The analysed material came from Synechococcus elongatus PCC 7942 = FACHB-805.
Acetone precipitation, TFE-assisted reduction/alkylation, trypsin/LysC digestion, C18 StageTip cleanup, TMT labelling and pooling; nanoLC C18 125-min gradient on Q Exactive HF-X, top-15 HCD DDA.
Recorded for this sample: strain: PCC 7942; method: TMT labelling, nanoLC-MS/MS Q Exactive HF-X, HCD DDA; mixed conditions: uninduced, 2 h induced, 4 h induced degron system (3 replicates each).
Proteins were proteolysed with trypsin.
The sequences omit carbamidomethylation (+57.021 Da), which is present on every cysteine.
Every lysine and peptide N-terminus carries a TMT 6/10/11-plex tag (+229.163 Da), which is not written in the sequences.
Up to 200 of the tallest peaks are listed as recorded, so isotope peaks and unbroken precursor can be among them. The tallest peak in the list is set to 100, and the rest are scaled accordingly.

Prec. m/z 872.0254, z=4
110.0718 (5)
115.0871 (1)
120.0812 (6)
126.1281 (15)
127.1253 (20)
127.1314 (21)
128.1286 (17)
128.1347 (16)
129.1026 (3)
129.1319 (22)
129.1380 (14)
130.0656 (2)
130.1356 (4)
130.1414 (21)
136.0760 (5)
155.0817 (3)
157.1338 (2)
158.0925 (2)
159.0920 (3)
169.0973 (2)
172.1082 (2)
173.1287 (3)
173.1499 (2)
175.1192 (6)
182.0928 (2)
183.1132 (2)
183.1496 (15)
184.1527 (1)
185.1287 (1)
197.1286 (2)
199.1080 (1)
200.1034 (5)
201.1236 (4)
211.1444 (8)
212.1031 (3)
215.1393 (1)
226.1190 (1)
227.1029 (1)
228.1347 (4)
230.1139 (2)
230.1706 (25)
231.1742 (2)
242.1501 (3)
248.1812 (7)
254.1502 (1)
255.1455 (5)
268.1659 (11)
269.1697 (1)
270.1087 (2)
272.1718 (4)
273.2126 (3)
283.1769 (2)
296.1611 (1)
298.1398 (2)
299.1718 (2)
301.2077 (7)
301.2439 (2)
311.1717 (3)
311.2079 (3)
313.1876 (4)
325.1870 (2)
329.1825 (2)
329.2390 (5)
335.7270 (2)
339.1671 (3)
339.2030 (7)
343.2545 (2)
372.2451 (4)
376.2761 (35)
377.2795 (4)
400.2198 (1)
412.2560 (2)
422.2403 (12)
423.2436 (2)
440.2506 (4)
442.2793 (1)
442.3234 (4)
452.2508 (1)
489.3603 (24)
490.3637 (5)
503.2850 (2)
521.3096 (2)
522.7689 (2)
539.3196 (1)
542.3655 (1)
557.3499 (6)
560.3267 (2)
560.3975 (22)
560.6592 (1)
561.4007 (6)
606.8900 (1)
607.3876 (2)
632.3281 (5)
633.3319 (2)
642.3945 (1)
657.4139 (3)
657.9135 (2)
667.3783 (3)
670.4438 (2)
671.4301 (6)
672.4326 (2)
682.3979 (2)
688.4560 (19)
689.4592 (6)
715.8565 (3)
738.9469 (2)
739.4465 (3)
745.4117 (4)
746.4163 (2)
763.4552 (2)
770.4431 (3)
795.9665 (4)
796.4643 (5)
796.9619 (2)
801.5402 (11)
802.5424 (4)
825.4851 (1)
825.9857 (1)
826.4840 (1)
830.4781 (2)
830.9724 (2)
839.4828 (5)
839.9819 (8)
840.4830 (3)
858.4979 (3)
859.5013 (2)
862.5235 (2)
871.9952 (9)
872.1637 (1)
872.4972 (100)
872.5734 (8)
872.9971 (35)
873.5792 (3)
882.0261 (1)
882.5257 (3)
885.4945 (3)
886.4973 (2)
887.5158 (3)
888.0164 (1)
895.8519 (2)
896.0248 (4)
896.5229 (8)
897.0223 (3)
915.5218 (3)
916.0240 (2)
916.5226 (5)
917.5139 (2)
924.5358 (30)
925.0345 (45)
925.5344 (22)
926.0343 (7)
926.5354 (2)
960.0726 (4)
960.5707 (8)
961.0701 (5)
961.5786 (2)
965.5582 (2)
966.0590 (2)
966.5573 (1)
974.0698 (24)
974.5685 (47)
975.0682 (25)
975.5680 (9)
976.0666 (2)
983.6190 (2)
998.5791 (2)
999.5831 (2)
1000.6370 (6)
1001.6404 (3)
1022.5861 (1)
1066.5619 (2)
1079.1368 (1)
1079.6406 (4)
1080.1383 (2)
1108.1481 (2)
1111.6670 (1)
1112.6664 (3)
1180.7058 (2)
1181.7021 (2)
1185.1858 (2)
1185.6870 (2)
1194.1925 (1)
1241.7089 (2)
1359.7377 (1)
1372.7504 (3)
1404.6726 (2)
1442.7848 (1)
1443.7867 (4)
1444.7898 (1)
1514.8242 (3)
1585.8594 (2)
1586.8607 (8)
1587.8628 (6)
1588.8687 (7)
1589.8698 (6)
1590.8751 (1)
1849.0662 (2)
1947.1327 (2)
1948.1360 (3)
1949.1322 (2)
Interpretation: VLNGLKETYNSLGVPIGATVQAIQAIK [very strong, 99%]
Modifications: only the fixed ones | Elemental formula: C150[13C]12H273N36[15N]3O44 | Monoisotopic mass: 3484.0637 Da | Mass error: +2.5 ppm | Matched intensity: 59% | Cleavages seen: 18 of 26 | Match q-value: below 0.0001 | From protein: Allophycocyanin beta chain (apcB, P06113) | Residues: 108-134 | Species: Synechococcus sp. | Measured neutral mass: 3484.072 Da | Residues whose order the peaks leave open: N3-K6, P15-I16, G17-V20, Q21-A22
Fragment ions:
ion	m/z
y1	376.2761
y2	489.3603
y3	560.3975
y4	688.4560
y5	801.5402
y7	1000.6370
b1	329.2390
b2	442.3234
b6 2+	542.3655
b7 2+	606.8900
b8 2+	657.4139
b9 2+	738.9469
b10 2+	795.9665
b11 2+	839.4828
b12 2+	896.0248
b13 2+	924.5358
b14	1947.1327
b14 2+	974.0698
b16 2+	1079.1368
y4-H2O	670.4438
y4-NH3	671.4301
b11-H2O 2+	830.4781
b12-NH3 2+	887.5158
b14-NH3 2+	965.5582
b19-NH3 2+	1185.1858
a1	301.2439
int. GAT-H2O	212.1031
int. GAT	230.1139
int. IGA	242.1501
int. GVP	254.1502
int. PIG	268.1659
int. VQA	299.1718
int. TVQ-H2O	311.1717
int. QAI	313.1876
int. TVQ	329.1825
int. PIGA	339.2030
int. ATVQ	400.2198
int. VQAI	412.2560
int. PIGAT	440.2506
int. PIGATV	539.3196
immonium Y	136.0760
whole tag	230.1706
reporter	126.1281
reporter	127.1253
reporter	127.1314
reporter	128.1286
reporter	128.1347
reporter	129.1319
reporter	129.1380
reporter	130.1356
reporter	130.1414
whole tag M+1	231.1742
int. PIG M+1	269.1697
y1 M+1	377.2795
y2 M+1	490.3637
y3 M+1	561.4007
b7 2+ M+1	607.3876
b8 2+ M+1	657.9135
y4-NH3 M+1	672.4326
y4 M+1	689.4592
b9 2+ M+1	739.4465
b10 2+ M+1	796.4643
b10 2+ M+2	796.9619
y5 M+1	802.5424
b11-H2O 2+ M+1	830.9724
b11 2+ M+1	839.9819
b11 2+ M+2	840.4830
b12-NH3 2+ M+1	888.0164
b12 2+ M+1	896.5229
b12 2+ M+2	897.0223
b13 2+ M+1	925.0345
b13 2+ M+2	925.5344
b13 2+ M+3	926.0343
b14-NH3 2+ M+1	966.0590
b14-NH3 2+ M+2	966.5573
b14 2+ M+1	974.5685
b14 2+ M+2	975.0682
b14 2+ M+3	975.5680
y7 M+1	1001.6404
b19-NH3 2+ M+1	1185.6870
b14 M+1	1948.1360
b14 M+2	1949.1322
Probably mixed in: AAMELLGWSIGLPR, charge 2, m/z 872.00; its peaks: y1 175.1192, y2 272.1718, b2 372.2451, y4 442.2793, b3 503.2850, b4 632.3281, y6 642.3945, b5 745.4117, b6 858.4979, y8 885.4945, b7 915.5218, y9 998.5791, y10 1111.6670, y13 1442.7848